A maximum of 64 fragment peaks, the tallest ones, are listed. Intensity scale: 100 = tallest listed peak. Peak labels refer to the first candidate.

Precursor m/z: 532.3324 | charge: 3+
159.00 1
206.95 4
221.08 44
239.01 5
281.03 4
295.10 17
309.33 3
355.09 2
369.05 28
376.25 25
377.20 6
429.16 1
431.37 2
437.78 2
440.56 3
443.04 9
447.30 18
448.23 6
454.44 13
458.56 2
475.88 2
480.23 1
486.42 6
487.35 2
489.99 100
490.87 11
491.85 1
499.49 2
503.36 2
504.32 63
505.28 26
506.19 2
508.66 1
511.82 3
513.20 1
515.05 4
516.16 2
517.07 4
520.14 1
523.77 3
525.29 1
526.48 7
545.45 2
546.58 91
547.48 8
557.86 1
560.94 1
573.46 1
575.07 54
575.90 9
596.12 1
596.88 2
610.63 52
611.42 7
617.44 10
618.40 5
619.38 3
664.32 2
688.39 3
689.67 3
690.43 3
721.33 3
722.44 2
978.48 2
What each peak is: y1 at 376.25; y2 at 447.30; y3 at 504.32; y4 at 617.44; y4(2+) at 309.33; y5 at 688.39; y6(2+) at 437.78; b5 at 721.33; b6(2+) at 454.44; b7 at 978.48; b7(2+) at 489.99; b8(2+) at 546.58; b9(2+) at 575.07; b10(2+) at 610.63; parent-H2O(3+) at 526.48; y1 isotope at 377.20; y3 isotope at 505.28; y4 isotope at 618.40
Possible identities:
1. (tmt)-HVLAAWALGAK(tmt) (confidence 99%)
Mods: a TMT 6/10/11-plex tag on the N-terminus and a TMT 6/10/11-plex tag on K11 | Elemental formula: C70[13C]8H125N17[15N]2O16 | Precursor error: -0.4 ppm | Intensity explained: 68% | From protein: Dopamine beta-hydroxylase (DBH, P09172) | Position in protein: 297-307 | Precursor neutral mass: 1593.975 Da | Residues the ladder does not order: H1-A5

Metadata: The sample was obtained from Homo sapiens. Digestion protease: trypsin. The measurements used Orbitrap Fusion Lumos as the mass spectrometer and CID for fragmentation. Fragment tolerance: 0.5 m/z.